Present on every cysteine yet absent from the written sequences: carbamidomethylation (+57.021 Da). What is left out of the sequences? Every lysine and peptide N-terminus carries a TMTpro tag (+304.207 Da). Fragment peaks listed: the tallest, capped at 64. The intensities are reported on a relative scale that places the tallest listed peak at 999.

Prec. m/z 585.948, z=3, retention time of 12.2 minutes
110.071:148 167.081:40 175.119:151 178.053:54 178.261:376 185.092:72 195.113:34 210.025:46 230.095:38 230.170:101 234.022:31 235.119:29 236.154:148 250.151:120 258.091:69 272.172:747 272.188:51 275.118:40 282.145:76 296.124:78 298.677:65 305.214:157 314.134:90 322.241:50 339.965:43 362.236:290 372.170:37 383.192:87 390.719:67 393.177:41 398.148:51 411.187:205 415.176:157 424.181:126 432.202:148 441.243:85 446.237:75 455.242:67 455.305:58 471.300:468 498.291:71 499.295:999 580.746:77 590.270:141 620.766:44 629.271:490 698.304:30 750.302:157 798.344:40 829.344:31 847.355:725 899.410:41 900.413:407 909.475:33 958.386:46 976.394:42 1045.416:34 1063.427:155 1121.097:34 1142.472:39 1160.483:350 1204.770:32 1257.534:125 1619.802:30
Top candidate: GHPPSEPCGTPCR
Match probability: 99%
Modifications: only the fixed ones
Calculated monoisotopic mass: 1754.8153 Da
Protein: Sphingomyelin phosphodiesterase (Smpd1, Q04519)
Neutral mass: 1754.822 Da
Assignments:
- H immonium, 110.071
- internal PS-H2O, 167.081
- y1, 175.119
- internal PS, 185.092
- internal PP, 195.113
- internal PC-CO, 230.095
- internal HP, 235.119
- b2(2+), 250.151
- internal PC, 258.091
- internal PPS, 282.145
- internal PSE-H2O, 296.124
- b3(2+), 298.677
- whole tag, 305.214
- internal PSE, 314.134
- b1, 362.236
- b5(2+), 390.719
- internal PPSE, 411.187
- y3-NH3, 415.176
- y7(2+), 424.181
- y3, 432.202
- b6-H2O(2+), 446.237
- b6(2+), 455.242
- a2, 471.300
- b2, 499.295
- y10(2+), 580.746
- y5, 590.270
- y11(2+), 629.271
- y6, 750.302
- y7-H2O, 829.344
- y7, 847.355
- b6, 909.475
- y8-H2O, 958.386
- y8, 976.394
- y9-H2O, 1045.416
- y9, 1063.427
- y10-H2O, 1142.472
- y10, 1160.483
- y11, 1257.534

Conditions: Species sampled: Mus musculus. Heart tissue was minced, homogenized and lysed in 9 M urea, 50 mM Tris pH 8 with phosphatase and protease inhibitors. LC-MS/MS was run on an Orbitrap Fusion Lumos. Digestion: trypsin. These are HCD spectra acquired on Orbitrap Fusion Lumos.